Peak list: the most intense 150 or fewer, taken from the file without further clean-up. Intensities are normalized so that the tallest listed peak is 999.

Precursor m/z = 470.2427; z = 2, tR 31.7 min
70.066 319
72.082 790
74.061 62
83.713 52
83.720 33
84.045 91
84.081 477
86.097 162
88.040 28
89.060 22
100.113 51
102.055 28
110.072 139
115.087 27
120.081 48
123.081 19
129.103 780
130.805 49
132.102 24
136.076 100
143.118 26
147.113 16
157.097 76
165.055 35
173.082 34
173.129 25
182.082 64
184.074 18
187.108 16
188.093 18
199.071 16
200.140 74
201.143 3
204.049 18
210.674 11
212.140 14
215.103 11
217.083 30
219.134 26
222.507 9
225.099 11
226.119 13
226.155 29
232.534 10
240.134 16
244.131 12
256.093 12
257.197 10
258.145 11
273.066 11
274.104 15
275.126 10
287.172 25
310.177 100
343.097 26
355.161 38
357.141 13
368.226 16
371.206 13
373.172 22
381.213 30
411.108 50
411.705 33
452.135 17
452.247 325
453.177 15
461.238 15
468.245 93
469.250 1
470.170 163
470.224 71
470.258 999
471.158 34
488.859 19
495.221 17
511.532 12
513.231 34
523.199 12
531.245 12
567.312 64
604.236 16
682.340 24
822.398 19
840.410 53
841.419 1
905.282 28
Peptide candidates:
* VGTDVSAKY, probability 99%
Mods: none | Molecular formula: C41H66N10O15 | Error: -0.1 ppm | Explained intensity: 48% | Bond coverage: 8 of 8 | Measured neutral mass: 938.471 Da | Order taken from the database: none
Peak annotations: immonium V (72.082), a2 (129.103), immonium K-NH3 (84.081), y2 (310.177), immonium Y (136.076), y4 (468.245), b2 (157.097), internal AK (200.140), y5 (567.312), y1 (182.082), immonium T (74.061), y8 (840.410), b4-H2O (355.161), y8-H2O 2+ (411.705), internal TD (217.083), y3 (381.213), immonium D (88.040), internal SAK (287.172), y6 (682.340), b4 (373.172), y8-H2O (822.398), internal TD-H2O (199.071), b3-H2O (240.134), internal VS (187.108), precursor-H2O 2+ (461.238), internal GTD (274.104), internal GTD-H2O (256.093), b3 (258.145), internal DV (215.103), internal AK M+1 (201.143), y4 M+1 (469.250), y8 M+1 (841.419)

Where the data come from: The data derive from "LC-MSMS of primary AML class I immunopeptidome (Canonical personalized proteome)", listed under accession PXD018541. Sample organism: Homo sapiens. Protease treatment was omitted before the peptides were measured. The experiment used Q Exactive HF as its mass spectrometer.